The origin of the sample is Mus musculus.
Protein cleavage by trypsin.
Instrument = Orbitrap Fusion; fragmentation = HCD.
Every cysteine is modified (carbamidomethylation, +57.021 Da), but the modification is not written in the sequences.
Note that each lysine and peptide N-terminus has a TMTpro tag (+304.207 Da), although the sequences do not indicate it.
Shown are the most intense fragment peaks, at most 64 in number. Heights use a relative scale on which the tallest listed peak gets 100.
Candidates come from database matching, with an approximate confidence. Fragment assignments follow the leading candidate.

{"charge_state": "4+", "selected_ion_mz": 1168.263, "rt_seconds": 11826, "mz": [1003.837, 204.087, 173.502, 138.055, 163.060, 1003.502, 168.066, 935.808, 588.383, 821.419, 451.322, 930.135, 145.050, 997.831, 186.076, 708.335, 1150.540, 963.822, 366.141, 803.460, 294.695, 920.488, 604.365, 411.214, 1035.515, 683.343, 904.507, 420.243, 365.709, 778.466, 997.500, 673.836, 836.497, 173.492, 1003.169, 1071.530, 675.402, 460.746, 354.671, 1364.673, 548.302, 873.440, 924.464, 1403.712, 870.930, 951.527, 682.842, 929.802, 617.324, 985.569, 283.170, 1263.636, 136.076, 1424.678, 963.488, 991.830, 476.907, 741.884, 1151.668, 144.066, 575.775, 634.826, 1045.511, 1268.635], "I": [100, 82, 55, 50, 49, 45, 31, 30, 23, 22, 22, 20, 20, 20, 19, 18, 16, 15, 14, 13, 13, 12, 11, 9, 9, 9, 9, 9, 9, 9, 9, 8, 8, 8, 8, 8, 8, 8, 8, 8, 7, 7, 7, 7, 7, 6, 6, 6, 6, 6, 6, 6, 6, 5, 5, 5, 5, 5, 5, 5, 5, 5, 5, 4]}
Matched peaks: y1 +K = 451.322; y2 +H = 588.383; y2^2 = 294.695; y4 +TF = 836.497; y5 +D = 951.527; b1 +D = 420.243; b2 +Q = 548.302; b3 +C = 708.335; b4 +I = 821.419; b5 +V = 920.488; b6 +D = 1035.515; b7 +D = 1150.540; b8 +I = 1263.636; b9 +T = 1364.673; HexNAc fragment = 138.055; HexNAc fragment = 144.066; HexNAc-2H2O = 168.066; HexNAc-H2O = 186.076; HexNAc = 204.087; HexHexNAc = 366.141; Y0^3 = 935.808; Y1^3 = 1003.502; Y immonium = 136.076; Y1^3 13C = 1003.837
Candidate: DQCIVDDITYNVN[+1864.6342]DTFHK
Confidence in the match: very likely
Other candidates: none
Modifications: an N-glycan of composition HexNAc2Hex9 on N13
Formula: C180[13C]14H307N29[15N]4O95S
Matched intensity: 57%
Bonds covered: 13 of 17
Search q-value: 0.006
From protein: Fibronectin (Fn1, P11276)
Position in protein: 516-533
Stretches of unproven order: Y10-N13, T15-F16